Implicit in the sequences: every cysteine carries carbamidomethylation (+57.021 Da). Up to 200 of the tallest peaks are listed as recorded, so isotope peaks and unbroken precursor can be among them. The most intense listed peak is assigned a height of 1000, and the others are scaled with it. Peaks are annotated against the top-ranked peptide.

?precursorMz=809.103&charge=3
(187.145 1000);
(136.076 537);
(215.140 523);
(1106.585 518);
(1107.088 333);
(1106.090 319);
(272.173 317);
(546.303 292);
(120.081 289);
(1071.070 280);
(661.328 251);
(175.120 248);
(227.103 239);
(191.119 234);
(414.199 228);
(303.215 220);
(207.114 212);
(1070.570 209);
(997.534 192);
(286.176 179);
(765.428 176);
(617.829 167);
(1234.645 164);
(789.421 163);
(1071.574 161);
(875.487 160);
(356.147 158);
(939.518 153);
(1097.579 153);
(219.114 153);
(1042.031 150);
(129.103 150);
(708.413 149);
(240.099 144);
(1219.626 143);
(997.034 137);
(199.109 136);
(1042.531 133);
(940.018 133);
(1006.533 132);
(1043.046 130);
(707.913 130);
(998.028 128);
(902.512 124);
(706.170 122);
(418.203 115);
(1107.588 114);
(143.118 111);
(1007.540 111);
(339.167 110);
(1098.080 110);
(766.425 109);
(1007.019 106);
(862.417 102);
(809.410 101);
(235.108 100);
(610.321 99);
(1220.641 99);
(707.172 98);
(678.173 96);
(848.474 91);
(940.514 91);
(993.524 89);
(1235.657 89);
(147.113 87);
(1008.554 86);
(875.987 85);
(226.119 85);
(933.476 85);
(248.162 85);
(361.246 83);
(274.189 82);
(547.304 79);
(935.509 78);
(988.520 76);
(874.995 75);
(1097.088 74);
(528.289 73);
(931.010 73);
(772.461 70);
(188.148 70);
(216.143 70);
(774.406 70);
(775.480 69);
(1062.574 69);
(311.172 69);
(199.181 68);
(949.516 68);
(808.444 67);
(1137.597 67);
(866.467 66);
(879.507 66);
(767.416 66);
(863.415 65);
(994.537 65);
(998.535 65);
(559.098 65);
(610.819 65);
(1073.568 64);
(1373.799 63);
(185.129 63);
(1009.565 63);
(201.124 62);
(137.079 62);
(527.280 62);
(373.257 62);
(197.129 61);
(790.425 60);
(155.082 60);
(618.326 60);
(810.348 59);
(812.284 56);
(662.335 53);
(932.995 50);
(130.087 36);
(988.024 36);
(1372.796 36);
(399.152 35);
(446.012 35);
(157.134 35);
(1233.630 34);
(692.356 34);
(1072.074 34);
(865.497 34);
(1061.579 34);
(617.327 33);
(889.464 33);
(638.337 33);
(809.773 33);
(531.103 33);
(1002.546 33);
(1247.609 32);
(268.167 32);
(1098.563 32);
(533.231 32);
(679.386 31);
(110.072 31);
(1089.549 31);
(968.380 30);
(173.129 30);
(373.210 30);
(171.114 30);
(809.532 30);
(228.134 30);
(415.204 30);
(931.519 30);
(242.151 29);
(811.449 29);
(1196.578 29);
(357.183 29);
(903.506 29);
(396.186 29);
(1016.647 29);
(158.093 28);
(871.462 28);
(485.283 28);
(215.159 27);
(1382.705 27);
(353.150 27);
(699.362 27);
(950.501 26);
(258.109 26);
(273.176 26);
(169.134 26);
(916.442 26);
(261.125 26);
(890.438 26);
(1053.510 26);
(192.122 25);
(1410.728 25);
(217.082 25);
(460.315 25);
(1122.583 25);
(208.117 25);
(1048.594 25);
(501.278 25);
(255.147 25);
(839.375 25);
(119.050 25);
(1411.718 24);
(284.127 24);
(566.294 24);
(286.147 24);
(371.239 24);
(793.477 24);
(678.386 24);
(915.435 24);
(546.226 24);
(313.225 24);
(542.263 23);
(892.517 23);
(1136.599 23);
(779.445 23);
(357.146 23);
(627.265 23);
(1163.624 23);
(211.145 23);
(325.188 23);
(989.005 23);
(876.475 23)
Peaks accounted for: 147.113 y1 +K, 303.215 y2 +R, 546.303 y4 +QD, 661.328 y5 +D, 789.421 y6 +K, 902.512 y7 +I, 1372.796 y11, 874.995 y14²⁺ +YGR, 939.518 y15²⁺ +E, 997.034 y16²⁺ +D, 1070.570 y17²⁺ +F, 1106.090 y18²⁺ +A, 215.140 b2 +TL, 286.176 b3 +A, 1053.510 b9, 1410.728 b12 +PFL, 129.103 y1-H2O, 130.087 y1-NH3, 528.289 y4-H2O, 678.386 y11-NH3²⁺, 931.010 y15-NH3²⁺, 988.024 y16-H2O²⁺, 988.520 y16-NH3²⁺, 1097.088 y18-H2O²⁺, 1097.579 y18-NH3²⁺, 197.129 b2-H2O, 268.167 b3-H2O, 187.145 a2, 157.134 int(LA-CO), 185.129 int(LA), 191.119 int(AF-CO), 219.114 int(AF), 120.081 imm F, 136.076 imm Y, 137.079 imm Y M+1, 188.148 a2 M+1, 192.122 int(AF-CO) M+1, 216.143 b2 M+1, 547.304 y4 M+1, 662.335 y5 M+1, 790.425 y6 M+1, 931.519 y15-NH3²⁺ M+1, 940.018 y15²⁺ M+1, 940.514 y15²⁺ M+2, 997.534 y16²⁺ M+1, 998.028 y16²⁺ M+2, 998.535 y16²⁺ M+3, 1071.070 y17²⁺ M+1, 1071.574 y17²⁺ M+2, 1072.074 y17²⁺ M+3, 1098.080 y18-NH3²⁺ M+1, 1106.585 y18²⁺ M+1, 1107.088 y18²⁺ M+2, 1107.588 y18²⁺ M+3
Peptide: TLAFDEYGRPFLIIKDQDRK - 99%
PTMs: none
Molecular formula: C111H173N29O32
Calculated mass: 2424.2801 Da
Matched intensity: 47%
Bonds covered: 13 of 19
Protein: T-complex protein 1 subunit epsilon (CCT5, P48643)
Organism: Homo sapiens
Residues the ladder does not order: T1-L2, Y7-R9, P10-L12, Q17-D18

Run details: Species of origin: Homo sapiens. Fragmentation = HCD.